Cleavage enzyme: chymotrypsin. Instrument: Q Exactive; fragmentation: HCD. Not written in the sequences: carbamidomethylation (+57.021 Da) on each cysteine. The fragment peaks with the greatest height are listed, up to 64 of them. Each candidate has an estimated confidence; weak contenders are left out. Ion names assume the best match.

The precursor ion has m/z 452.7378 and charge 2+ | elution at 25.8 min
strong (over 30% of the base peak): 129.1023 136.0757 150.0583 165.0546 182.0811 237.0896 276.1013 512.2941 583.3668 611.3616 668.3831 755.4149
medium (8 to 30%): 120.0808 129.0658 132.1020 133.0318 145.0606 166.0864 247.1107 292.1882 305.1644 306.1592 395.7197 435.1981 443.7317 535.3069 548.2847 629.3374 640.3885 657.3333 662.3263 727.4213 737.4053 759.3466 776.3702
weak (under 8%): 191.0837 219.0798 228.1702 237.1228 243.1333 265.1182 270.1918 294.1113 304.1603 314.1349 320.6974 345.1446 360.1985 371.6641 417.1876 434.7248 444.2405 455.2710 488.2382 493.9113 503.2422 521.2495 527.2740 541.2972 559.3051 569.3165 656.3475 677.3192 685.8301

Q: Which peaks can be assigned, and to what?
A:
150.0583  y1 +M
237.0896  y2 +S
294.1113  y3 +G
270.1918  b2 +LR
455.2710  b5 +GGA
512.2941  b6 +G
611.3616  b7 +V
668.3831  b8 +G
755.4149  b9 +S
219.0798  y2-H2O
276.1013  y3-H2O
737.4053  b9-H2O
583.3668  a7
640.3885  a8
727.4213  a9
443.7317  prec-H2O^2

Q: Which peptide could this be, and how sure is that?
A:
#1 LRGGAGVGSM - 99%

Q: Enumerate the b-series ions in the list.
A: b2, b5, b6, b7, b8 and b9.

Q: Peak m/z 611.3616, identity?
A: The peak at m/z 611.3616 belongs to b7, i.e. the first 7 residues (LRGGAGV), charge 1+.